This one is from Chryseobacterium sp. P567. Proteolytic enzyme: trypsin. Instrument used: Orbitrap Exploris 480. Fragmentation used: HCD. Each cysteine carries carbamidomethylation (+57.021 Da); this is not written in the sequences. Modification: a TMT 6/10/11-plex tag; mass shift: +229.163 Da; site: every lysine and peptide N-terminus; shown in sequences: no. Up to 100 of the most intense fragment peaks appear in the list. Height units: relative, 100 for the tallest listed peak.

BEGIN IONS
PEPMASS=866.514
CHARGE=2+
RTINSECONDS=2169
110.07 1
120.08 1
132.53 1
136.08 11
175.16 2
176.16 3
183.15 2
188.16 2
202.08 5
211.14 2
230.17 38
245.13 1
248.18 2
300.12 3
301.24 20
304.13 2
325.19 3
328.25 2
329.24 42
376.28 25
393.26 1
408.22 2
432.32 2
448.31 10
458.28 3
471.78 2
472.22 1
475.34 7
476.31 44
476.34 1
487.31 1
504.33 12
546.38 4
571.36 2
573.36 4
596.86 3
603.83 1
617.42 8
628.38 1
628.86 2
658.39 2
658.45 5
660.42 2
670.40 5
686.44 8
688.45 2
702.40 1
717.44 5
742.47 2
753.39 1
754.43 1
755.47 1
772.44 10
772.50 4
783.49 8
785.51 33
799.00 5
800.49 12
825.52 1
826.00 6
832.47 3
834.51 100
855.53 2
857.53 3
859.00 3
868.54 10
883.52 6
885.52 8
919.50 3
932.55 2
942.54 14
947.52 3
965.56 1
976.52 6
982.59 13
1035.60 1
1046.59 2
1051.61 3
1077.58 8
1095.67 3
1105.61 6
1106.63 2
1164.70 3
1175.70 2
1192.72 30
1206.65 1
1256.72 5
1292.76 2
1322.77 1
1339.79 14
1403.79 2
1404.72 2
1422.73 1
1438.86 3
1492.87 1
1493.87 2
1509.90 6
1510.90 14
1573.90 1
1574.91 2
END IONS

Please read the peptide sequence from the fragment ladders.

With m/z 866.514 and charge 2+, the precursor has a neutral mass of 1731.013 Da.

From a start of water plus a proton (19.018), the y ions read from the C-terminal end:
y1 376.28: +357.26 = K(+229.16)
y2 504.33: +128.05 = Q
y3 617.42: +113.09 = L/I
y4 688.45: +71.03 = A
y5 785.51: +97.06 = P
y6 932.55: +147.04 = M(+15.99)
y7 1046.59: +114.04 = N
y9 1256.72: +210.13 = a gap consistent with L/I + P
y10 1403.79: +147.07 = F
Delta mass, final y ion to intact peptide (MH+): 328.23 = V with the terminal +229.16

b fragments, read from the N-terminus, starting with one proton (1.007):
b1 329.24: +328.23 = V with the terminal +229.16
b2 476.31: +147.07 = F
b3 573.36: +97.05 = P
b4 686.44: +113.08 = L/I
b5 800.49: +114.05 = N
b6 947.52: +147.03 = M(+15.99)

Match = VFPINM[+15.9949]PALQK, mass (calc.) = 1731.016 Da. The steps do not tell L from I, so the letters chosen there are not shown by the ladders.

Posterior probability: 0.99
Peaks accounted for:
ion	m/z
immonium F	120.08
tag ion	230.17
a1	301.24
int(PIN)	325.19
b1	329.24
y1	376.28
y5^2	393.26
a2	448.31
int(PINM[+15.9949])	472.22
b2	476.31
y2-NH3	487.31
y2	504.33
b3	573.36
y9-CH4SO^2	596.86
y3	617.42
y9^2	628.86
a4	658.45
y10-CH4SO^2	670.40
b4	686.44
y4	688.45
y10^2	702.40
y5	785.51
b5	800.49
p-CH4SO^2	834.51
y6-CH4SO	868.54
b6-CH4SO	883.52
y6	932.55
b6	947.52
y7-CH4SO	982.59
y7	1046.59
b8-CH4SO	1051.61
y8-CH4SO	1095.67
b9-CH4SO	1164.70
y9-CH4SO	1192.72
y9	1256.72
b10-CH4SO	1292.76
y10-CH4SO	1339.79
y10	1403.79